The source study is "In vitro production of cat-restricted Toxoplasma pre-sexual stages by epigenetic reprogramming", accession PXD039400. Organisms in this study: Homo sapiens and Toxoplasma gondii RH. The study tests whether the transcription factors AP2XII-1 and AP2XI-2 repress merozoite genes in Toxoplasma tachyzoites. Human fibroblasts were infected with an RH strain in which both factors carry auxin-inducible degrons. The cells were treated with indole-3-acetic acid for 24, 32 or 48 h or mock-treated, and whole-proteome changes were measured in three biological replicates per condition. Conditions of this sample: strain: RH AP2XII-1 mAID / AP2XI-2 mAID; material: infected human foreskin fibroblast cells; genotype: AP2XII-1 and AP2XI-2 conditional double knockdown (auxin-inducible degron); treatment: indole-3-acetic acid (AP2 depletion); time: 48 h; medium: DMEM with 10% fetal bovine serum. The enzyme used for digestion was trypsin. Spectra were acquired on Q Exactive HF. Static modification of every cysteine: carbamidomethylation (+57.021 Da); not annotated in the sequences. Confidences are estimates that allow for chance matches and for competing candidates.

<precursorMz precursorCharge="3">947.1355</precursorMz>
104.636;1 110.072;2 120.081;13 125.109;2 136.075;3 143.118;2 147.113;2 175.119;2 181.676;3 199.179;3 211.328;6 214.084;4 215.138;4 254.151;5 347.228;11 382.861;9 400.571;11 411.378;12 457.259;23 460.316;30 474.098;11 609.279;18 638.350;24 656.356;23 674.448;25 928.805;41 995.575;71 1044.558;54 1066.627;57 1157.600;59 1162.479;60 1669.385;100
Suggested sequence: VDLTQVM[+15.9949]DDEVFM[+15.9949]AFASYATIILSK
P(correct): 90%
Chemical formula: C127H199N27O42S2 | Monoisotopic mass: 2838.3707 Da | Mass error: +4.9 ppm | Share of listed intensity explained: 47% | Bond coverage: 8 of 24 | Species: Homo sapiens | Stretches of unproven order: V1-V6, M7-E10, V11-F15, S17-A19, T20-I21, L23-S24
What each peak is:
  120.081 F immonium
  136.075 Y immonium
  147.113 y1
  215.138 internal LT
  347.228 y3
  460.316 y4
  638.350 b6-H2O
  656.356 b6
  674.448 y6
  995.575 y9
  1066.627 y10
  1162.479 b10